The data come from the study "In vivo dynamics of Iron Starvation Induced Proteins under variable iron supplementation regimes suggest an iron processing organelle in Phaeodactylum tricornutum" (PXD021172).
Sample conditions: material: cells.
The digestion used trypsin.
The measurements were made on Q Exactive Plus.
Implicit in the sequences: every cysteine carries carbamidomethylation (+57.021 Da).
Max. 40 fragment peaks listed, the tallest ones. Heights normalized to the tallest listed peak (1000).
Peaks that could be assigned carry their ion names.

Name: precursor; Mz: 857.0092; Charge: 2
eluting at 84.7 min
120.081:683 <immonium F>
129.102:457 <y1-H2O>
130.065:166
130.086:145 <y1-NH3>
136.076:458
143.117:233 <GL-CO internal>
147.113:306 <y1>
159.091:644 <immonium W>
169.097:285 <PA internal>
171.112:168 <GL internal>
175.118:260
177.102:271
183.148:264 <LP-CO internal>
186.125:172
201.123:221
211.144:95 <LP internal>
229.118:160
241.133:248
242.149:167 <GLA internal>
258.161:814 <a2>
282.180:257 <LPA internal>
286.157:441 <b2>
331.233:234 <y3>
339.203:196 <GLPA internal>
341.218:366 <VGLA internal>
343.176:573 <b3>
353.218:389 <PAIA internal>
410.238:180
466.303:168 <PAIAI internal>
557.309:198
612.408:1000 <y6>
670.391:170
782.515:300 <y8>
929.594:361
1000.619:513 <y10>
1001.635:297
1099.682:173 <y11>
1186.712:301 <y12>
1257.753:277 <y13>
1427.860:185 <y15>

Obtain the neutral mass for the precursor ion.
It is 1712.004 Da, since (m/z − 1.00728) × 2 gives that value.

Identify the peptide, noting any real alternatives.
WVGLASVAFGLPAIAIK
Estimated confidence: 99%

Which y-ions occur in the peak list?
y1, y3, y6, y8, y10, y11, y12, y13 and y15.

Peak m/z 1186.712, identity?
m/z 1186.712 represents y12, namely the last 12 residues (SVAFGLPAIAIK), charge 1+.